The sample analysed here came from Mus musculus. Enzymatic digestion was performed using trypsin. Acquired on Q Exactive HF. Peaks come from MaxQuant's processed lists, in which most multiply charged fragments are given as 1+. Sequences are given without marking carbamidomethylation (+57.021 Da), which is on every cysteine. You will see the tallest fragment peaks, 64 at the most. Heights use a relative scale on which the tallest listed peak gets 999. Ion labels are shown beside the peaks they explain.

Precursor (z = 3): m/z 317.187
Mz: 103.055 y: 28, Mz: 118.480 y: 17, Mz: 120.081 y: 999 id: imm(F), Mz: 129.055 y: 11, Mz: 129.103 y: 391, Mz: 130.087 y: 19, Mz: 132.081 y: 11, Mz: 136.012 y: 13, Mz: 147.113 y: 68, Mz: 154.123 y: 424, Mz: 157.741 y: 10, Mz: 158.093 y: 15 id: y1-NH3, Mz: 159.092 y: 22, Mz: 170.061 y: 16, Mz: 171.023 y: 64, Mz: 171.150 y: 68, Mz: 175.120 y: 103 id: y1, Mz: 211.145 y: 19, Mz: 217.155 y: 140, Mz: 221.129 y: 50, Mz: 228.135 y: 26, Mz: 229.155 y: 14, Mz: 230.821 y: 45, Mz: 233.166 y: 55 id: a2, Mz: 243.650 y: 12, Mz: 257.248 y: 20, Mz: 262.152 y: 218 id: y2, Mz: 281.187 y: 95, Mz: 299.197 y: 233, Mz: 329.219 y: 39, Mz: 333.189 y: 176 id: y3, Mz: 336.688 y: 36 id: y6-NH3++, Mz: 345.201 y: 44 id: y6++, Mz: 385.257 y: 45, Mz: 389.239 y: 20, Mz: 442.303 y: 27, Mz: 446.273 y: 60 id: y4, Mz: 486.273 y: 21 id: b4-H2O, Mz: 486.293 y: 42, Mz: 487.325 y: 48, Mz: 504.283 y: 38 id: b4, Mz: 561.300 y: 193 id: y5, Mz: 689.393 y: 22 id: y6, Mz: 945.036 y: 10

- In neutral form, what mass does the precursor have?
  By the relation M = (m/z − 1.00728) × 3, M is 948.539 Da.

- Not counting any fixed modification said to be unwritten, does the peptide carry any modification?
  Nope.

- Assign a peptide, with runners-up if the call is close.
  FLKDLASR
Estimated probability: 99%
Also possible: none in contention

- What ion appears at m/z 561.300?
  The signal at m/z 561.300 corresponds to y5, namely the last 5 residues (DLASR), charge 1+.

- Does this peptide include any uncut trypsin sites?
  1, on the C-terminal side of K3.

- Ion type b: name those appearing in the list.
  b4.

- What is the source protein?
  DNA repair nuclease/redox regulator APEX1 (Apex1, P28352), residues 194 to 201.